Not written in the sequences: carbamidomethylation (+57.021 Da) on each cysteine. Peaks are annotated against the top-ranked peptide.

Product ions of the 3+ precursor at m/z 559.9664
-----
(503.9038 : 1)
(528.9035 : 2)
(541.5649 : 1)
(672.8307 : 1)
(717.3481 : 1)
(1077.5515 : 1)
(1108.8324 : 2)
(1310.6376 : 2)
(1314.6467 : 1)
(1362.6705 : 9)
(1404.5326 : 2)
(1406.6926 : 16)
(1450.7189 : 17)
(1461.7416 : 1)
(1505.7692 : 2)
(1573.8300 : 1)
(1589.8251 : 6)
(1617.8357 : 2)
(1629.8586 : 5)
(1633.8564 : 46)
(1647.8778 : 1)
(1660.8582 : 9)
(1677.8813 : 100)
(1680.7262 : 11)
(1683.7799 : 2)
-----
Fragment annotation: nothing assigned
Putative IDs: no reliable match
Observed mass: 1676.877 Da

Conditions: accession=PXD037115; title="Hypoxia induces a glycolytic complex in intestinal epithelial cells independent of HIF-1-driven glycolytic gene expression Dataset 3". Source species: Homo sapiens. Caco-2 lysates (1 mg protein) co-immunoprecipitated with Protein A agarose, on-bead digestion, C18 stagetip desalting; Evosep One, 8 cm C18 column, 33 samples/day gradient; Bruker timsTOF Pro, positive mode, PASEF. Experimental condition: strain: Caco-2; material: cells. The enzyme used for digestion was trypsin. Multiply charged fragments may be listed at their singly charged m/z, since the data were charge-deconvoluted.